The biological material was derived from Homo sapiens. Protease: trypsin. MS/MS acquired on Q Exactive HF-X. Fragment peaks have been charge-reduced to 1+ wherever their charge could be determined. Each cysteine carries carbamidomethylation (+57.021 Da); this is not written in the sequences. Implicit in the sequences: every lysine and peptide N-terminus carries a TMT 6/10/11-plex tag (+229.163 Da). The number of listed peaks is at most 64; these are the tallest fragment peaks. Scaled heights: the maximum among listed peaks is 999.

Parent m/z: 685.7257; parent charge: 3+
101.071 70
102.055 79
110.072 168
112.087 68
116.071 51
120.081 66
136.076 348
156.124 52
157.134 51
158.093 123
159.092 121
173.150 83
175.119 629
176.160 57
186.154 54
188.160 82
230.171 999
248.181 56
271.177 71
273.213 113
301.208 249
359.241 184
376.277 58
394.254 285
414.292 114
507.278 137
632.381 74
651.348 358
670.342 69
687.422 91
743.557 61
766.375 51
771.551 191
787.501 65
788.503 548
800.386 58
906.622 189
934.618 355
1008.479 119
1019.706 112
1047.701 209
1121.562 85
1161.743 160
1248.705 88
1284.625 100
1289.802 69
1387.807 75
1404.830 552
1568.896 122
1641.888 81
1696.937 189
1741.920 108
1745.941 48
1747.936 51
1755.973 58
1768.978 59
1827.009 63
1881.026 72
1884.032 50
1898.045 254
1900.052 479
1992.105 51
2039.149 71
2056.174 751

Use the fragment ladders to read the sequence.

The precursor at m/z 685.7257, charge 3+, has a neutral mass of 2054.155 Da.

y-ion series, C-terminus onward, starting at 19.018 (water plus a proton):
y1 175.119: +156.101 = R
y3 359.241: +184.122 = tentatively A + L/I, order unknown
y5 651.348: +292.107 = tentatively E + Y, order unknown
y6 766.375: +115.027 = D
y8 1008.479: +242.104 = tentatively N + Q, order unknown
y9 1121.562: +113.083 = L/I
y10 1284.625: +163.063 = Y
y11 1641.888: +357.263 = K(+229.16)
From the final y ion to the whole peptide (MH+): 413.27 = tentatively A + L/I, after taking off the terminal +229.16, order unknown

b ladder as read from the N-terminus, with a proton (1.007) as the base:
b1 301.208: +300.201 = A with the terminal +229.16
b2 414.292: +113.084 = L/I
b3 771.551: +357.259 = K(+229.16)
b4 934.618: +163.067 = Y
b5 1047.701: +113.083 = L/I
b6 1161.743: +114.042 = N
b7 1289.802: +128.059 = Q
b8 1404.830: +115.028 = D
b10 1696.937: +292.107 = tentatively E + Y, order unknown
Beyond the last b ion, up to the whole peptide (MH+, less water): 340.21 = an unassigned stretch

These steps get as far as ALKYLNQD{292.107}{184.122}R, leaving the gaps open. Any L could be I.

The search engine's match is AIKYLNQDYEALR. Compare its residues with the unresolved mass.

YE accounts for the 292.107 gap (calc. 292.106).
AL accounts for the 184.122 gap (calc. 184.121).
Peptide mass: 2054.157 Da (calculated).

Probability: 99%
Identified fragments: 230.171 intact tag, 175.119 y1, 1404.830 b8, 651.348 y5, 934.618 b4, 136.076 imm. Y, 301.208 b1, 1047.701 b5, 771.551 b3, 906.622 a4, 1696.937 b10, 359.241 y3, 1161.743 b6, 158.093 y1-NH3, 1008.479 y8, 414.292 b2, 273.213 a1, 1019.706 a5, 1284.625 y10, 1121.562 y9, 1641.888 y11, 102.055 imm. E, 1387.807 b8-NH3, 271.177 y2-NH3, 101.071 imm. Q, 1289.802 b7, 112.087 imm. R-NH3, 743.557 a3, 766.375 y6